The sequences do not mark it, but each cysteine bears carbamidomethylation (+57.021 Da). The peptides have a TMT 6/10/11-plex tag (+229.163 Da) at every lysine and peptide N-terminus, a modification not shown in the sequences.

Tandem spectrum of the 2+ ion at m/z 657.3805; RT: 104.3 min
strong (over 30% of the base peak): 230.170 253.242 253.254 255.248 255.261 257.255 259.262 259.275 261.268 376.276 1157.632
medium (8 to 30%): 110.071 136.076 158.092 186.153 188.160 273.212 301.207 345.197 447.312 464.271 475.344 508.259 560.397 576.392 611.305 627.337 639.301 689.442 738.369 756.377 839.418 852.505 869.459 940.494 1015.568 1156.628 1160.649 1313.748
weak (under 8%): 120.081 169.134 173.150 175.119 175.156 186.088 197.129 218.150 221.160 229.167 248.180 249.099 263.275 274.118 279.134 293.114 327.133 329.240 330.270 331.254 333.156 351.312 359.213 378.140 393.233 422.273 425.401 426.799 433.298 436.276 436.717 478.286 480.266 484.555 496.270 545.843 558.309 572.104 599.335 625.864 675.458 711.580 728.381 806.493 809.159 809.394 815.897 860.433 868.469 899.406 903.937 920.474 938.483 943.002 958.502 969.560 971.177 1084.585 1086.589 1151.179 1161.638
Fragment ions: 376.28 (y1), 475.34 (y2), 576.39 (y3), 675.46 (y4), 806.49 (y5), 969.56 (y6), 345.20 (b1), 508.26 (b2), 639.30 (b3), 738.37 (b4), 839.42 (b5), 938.48 (b6), 920.47 (b6-H2O), 480.27 (a2), 611.31 (a3), 1313.75 (precursor), 136.08 (imm Y), 230.17 (tag ion)
Candidate peptides:
1. DYMVTVK (0.99)
Elemental formula: C54[13C]8H102N10[15N]2O16S | Calculated mass: 1312.7467 Da | Error: -0.2 ppm | Matched intensity: 24% | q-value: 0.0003 | Species: Mytilus galloprovincialis

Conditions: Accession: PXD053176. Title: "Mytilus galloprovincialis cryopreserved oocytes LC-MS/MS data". Sample organism: Mytilus galloprovincialis. The sample: material: oocytes; multiplexed conditions: seawater control, DMSO 1.5 M, ethylene glycol 1.5 M, each cryoprotectant with flash freezing or monitored slow freezing; fraction: 4. Protease for the digest: trypsin. Spectrometer: LTQ Orbitrap Elite.